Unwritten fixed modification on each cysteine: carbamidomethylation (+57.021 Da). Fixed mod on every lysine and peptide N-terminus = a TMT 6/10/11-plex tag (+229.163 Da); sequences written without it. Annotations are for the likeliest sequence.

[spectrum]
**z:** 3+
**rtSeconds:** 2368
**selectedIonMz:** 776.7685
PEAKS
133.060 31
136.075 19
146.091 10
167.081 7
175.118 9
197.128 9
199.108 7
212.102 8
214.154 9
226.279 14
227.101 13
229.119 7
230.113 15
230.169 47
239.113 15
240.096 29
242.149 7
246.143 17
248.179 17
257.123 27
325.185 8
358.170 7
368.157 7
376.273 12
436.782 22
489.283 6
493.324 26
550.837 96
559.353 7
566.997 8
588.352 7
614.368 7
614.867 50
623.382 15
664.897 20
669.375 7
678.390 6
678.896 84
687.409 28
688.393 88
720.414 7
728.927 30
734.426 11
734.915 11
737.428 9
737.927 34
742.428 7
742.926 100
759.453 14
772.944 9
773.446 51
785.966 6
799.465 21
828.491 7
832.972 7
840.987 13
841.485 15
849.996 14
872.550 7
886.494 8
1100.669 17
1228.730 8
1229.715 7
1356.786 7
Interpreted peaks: 133.060 y1 | 246.143 y2 | 872.550 b4 | 436.782 b4(2+) | 493.324 b5(2+) | 1100.669 b6 | 550.837 b6(2+) | 1228.730 b7 | 614.867 b7(2+) | 1356.786 b8 | 678.896 b8(2+) | 742.926 b9(2+) | 799.465 b10(2+) | 849.996 b11(2+) | 229.119 y2-NH3 | 840.987 b11-H2O(2+) | 212.102 TQ-H2O internal | 214.154 QL-CO internal | 230.113 TQ internal | 242.149 QL internal | 257.123 QQ internal | 358.170 TQQ internal | 230.169 cleaved tag | 841.485 b11-H2O(2+) 13C
Ranking:
- GKVEIDQQQLTQQQLN	0.99
Chemical formula: C94[13C]8H172N26[15N]2O33
Calculated mass: 2327.2851 Da
Precursor mass error: -0.6 ppm
Explained intensity: 53%
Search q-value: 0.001
Termini: one end was not made by the enzyme
Order not fixed by the main ion series: G1-E4

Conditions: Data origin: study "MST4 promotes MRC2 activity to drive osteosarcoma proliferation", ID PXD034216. Species: Homo sapiens. Conditions of this sample: strain: SaOS-2; material: osteosarcoma cells; tmt mix: MST4 overexpression and empty vector control, three replicates each. For digestion, trypsin was used. Setup: Orbitrap Fusion, HCD.